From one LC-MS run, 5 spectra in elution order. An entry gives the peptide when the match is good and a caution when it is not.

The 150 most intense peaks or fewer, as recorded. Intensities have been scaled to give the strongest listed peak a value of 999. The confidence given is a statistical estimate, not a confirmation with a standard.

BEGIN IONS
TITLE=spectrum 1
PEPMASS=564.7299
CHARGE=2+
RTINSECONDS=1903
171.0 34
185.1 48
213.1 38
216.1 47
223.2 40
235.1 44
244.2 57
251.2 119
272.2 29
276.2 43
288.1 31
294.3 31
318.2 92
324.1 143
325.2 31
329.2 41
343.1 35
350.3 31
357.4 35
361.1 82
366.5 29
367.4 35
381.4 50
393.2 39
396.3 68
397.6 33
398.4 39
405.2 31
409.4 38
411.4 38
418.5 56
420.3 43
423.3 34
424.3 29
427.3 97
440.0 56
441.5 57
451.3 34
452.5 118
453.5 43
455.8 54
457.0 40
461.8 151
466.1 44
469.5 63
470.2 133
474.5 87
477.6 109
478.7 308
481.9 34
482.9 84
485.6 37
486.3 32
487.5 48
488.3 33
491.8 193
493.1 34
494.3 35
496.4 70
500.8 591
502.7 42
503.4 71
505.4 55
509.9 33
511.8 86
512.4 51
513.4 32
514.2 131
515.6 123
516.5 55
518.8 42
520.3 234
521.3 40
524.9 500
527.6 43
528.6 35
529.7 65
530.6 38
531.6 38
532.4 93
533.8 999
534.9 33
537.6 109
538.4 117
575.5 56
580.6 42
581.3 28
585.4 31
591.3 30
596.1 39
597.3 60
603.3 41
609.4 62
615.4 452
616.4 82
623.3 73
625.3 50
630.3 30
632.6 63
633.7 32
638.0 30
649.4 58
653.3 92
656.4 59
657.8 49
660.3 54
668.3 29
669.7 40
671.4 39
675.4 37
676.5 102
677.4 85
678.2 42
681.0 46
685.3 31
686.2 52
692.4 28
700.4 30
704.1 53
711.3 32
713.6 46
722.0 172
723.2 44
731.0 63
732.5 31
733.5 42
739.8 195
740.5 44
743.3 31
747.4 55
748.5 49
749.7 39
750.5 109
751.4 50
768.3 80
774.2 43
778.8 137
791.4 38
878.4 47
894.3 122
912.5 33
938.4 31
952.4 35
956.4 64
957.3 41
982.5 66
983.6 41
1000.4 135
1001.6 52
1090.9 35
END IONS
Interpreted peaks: 294.3 (y2) | 381.4 (y3) | 452.5 (y4) | 615.4 (y5) | 768.3 (y6) | 361.1 (b4) | 514.2 (b5) | 982.5 (b9) | 272.2 (b3-H2O) | 453.5 (y4 iso1) | 616.4 (y5 iso1) | 983.6 (b9 iso1)
What it could be:
1) TSTADYASFK + a calcium ion in place of two protons (+37.947 Da) (site open)	weak

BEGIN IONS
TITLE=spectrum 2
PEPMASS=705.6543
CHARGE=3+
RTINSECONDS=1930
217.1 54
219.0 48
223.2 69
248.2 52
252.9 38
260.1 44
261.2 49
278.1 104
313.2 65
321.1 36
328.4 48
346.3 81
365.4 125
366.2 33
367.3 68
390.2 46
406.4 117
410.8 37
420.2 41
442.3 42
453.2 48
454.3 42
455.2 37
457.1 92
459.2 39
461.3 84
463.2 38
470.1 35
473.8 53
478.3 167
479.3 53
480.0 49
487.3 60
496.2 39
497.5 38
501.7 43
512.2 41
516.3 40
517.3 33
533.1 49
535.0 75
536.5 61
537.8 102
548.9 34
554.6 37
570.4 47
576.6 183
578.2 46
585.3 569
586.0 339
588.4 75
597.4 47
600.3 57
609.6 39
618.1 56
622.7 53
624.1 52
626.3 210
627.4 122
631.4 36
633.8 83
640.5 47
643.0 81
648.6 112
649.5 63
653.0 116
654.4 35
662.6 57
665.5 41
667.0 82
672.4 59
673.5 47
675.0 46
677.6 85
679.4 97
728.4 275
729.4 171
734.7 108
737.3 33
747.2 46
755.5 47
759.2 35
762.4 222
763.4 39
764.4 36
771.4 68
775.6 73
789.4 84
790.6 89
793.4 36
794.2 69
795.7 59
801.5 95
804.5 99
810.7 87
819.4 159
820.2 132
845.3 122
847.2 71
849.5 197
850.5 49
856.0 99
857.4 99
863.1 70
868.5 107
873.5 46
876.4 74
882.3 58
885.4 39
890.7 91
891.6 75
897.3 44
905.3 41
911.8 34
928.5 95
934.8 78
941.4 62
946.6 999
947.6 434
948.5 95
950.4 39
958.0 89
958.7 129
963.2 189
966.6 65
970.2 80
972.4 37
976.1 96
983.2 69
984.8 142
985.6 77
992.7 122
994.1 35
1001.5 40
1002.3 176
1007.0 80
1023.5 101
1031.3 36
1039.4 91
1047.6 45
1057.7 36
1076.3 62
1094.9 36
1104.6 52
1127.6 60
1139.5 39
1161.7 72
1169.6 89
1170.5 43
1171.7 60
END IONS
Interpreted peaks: 248.2 (y2) | 406.4 (y4) | 762.4 (y7) | 849.5 (y8) | 946.6 (y9) | 537.8 (y10^2) | 1161.7 (y11) | 819.4 (y15^2) | 958.0 (y17^2) | 478.3 (b4) | 728.4 (b6) | 857.4 (b7) | 1169.6 (b10) | 585.3 (b10^2) | 633.8 (b11^2) | 677.6 (b12^2) | 734.7 (b13^2) | 928.5 (y9-H2O) | 992.7 (y18-H2O^2) | 346.3 (b3-H2O) | 1023.5 (b9-H2O) | 976.1 (b18-H2O^2) | 479.3 (b4 iso1) | 763.4 (y7 iso1) | 850.5 (y8 iso1) | 947.6 (y9 iso1) | 1170.5 (b10 iso1)
What it could be:
1) ISYNPDEPSKPSNIESATK with a calcium ion in place of two protons (+37.947 Da) (unlocalised)	strong

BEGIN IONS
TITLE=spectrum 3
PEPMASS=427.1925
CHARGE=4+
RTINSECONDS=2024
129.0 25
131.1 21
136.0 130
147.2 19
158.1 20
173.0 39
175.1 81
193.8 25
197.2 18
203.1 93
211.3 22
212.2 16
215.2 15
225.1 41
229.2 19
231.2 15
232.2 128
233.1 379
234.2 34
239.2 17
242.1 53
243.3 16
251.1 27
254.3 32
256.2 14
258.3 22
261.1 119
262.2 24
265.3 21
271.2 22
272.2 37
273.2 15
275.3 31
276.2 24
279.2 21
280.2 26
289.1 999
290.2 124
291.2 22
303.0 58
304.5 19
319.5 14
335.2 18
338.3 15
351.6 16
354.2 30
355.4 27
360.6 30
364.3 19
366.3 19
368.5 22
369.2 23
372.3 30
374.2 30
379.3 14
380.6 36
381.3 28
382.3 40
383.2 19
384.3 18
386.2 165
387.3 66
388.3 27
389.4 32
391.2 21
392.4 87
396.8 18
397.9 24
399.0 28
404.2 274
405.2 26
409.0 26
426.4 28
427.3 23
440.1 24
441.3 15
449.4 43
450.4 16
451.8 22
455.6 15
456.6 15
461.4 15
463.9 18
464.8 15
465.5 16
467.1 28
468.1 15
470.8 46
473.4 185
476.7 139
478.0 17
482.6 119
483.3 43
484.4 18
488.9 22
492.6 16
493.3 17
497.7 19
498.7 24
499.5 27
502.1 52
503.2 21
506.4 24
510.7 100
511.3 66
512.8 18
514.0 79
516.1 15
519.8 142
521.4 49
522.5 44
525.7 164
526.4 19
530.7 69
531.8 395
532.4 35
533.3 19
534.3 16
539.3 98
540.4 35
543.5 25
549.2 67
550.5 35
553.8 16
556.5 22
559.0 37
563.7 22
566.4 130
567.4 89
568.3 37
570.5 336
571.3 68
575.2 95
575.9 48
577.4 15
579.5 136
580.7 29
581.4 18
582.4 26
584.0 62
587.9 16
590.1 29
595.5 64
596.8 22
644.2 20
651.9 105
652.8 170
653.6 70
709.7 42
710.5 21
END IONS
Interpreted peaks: 175.1 (y1) | 232.2 (y2) | 289.1 (y3) | 404.2 (y4) | 482.6 (y13^3) | 531.8 (y14^3) | 261.1 (b2) | 570.5 (b10^2) | 651.9 (b11^2) | 386.2 (y4-H2O) | 233.1 (a2) | 136.0 (immonium Y) | 405.2 (y4 iso1)
What it could be:
1) IFQKGESPVDYDGGR, carrying a calcium ion in place of two protons (+37.947 Da) at an undetermined site	strong

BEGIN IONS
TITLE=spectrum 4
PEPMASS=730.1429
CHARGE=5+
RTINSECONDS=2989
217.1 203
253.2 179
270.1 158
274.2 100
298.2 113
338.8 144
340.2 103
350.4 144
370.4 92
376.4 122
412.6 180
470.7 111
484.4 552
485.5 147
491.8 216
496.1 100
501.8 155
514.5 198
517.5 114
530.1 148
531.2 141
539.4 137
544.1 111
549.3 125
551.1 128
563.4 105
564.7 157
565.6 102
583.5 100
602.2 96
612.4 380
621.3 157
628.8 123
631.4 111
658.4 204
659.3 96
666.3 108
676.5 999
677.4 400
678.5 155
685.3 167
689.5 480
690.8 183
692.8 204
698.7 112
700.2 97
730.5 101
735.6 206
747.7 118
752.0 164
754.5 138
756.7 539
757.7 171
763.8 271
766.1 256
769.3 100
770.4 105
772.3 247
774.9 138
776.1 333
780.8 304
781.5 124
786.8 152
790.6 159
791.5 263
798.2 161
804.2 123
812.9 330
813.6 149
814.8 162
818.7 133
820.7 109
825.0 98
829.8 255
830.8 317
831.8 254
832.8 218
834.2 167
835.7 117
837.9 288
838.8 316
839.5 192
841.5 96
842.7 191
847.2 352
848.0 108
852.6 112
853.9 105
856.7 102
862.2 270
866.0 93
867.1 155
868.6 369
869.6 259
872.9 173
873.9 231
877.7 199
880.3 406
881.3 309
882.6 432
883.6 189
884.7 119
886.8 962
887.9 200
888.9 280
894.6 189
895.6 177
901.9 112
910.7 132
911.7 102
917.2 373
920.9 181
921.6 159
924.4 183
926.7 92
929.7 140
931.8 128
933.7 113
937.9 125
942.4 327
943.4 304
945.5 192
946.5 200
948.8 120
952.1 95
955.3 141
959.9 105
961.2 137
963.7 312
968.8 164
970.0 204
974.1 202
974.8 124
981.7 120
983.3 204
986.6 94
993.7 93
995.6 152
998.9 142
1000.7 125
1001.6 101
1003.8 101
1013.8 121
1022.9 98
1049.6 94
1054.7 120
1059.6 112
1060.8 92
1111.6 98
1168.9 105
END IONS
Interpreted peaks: 376.4 (y3) | 539.4 (y4) | 676.5 (y5) | 791.5 (y6) | 812.9 (y13^2) | 942.4 (y15^2) | 1059.6 (y17^2) | 484.4 (b4) | 612.4 (b5) | 847.2 (b14^2) | 882.6 (b15^2) | 485.5 (b4 iso1) | 677.4 (y5 iso1)
What it could be:
1) LRVDKNSWQEGDTYAC[+57.0215]VVM[+15.9949]HEALHN[+0.9840]HYTQK	moderate
2) LRVDKNSWQEGDTYAC[+57.0215]VVM[+15.9949]HEALHNHYTQ[+0.9840]K	very weak
3) LRVDKN[+0.9840]SWQEGDTYAC[+57.0215]VVM[+15.9949]HEALHNHYTQK	very weak
The peaks do not settle the modification site.

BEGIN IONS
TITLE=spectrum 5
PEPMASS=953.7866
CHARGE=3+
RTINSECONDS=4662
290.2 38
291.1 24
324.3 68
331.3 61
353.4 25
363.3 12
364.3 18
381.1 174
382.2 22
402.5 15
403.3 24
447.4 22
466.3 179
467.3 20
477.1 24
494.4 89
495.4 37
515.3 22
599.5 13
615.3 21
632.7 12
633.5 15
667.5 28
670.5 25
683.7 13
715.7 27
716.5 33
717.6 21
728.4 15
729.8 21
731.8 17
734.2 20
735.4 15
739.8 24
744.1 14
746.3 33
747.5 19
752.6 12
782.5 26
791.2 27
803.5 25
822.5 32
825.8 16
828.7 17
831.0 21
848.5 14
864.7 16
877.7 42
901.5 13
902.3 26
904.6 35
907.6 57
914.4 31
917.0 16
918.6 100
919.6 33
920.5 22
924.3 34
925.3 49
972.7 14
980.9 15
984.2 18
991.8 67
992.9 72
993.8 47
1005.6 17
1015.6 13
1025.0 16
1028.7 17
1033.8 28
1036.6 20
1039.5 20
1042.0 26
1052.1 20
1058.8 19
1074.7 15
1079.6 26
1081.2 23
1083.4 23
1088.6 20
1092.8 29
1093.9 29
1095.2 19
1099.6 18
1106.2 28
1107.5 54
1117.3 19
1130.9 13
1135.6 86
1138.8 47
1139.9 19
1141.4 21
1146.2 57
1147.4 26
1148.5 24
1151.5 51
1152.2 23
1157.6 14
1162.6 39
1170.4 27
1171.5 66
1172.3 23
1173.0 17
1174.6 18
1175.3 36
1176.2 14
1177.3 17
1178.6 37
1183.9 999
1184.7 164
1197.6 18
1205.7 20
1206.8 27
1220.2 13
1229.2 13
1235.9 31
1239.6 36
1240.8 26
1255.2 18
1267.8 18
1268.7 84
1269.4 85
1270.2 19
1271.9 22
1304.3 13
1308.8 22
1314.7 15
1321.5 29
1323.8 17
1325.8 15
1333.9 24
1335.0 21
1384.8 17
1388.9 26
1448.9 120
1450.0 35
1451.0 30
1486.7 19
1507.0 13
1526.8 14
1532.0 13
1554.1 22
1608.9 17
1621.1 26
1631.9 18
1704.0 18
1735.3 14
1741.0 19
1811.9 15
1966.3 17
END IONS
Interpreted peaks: 877.7 (y8) | 1092.8 (y10) | 1333.9 (y12) | 667.5 (y12^2) | 1448.9 (y13) | 782.5 (y14^2) | 1621.1 (y15) | 1183.9 (y21^2) | 324.3 (b2) | 381.1 (b3) | 494.4 (b4) | 1239.6 (b10) | 353.4 (a3) | 466.3 (a4) | 1268.7 (y23^2 or a11) | 382.2 (b3 iso1) | 495.4 (b4 iso1) | 1240.8 (b10 iso1) | 1335.0 (y12 iso1) | 1450.0 (y13 iso1)
What it could be:
1) YC[+57.0215]GIPGEYWLGN[+0.9840]DKISQLTNM[+15.9949]GPTK	strong
2) YC[+57.0215]GIPGEYWLGNDKISQ[+0.9840]LTNM[+15.9949]GPTK	very weak
The peaks do not settle the modification site.
Monoisotopic mass: 2858.3255 Da | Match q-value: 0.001 | Order not fixed by the main ion series: Y1-C2, P5-L10, K14-I15, S16-Q17, L18-K25

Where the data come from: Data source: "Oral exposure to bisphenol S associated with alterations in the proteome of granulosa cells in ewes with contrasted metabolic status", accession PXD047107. Sample from Ovis aries. Granulosa cells lysed in SDS buffer; 50 µg protein run on SDS-PAGE, cut into 4 strips, in-gel reduced, alkylated, trypsin digested, C18 cleaned; nanoLC (C18, 90 min gradient) on LTQ Orbitrap Velos Pro, positive DDA top-20 CID. Sample conditions: strain: Ile-de-France; material: granulosa cells from preovulatory follicles; fraction: gel band 2. Enzyme used for proteolysis: trypsin. These spectra were measured on LTQ Orbitrap Velos. Fragment tolerance: 0.5 m/z.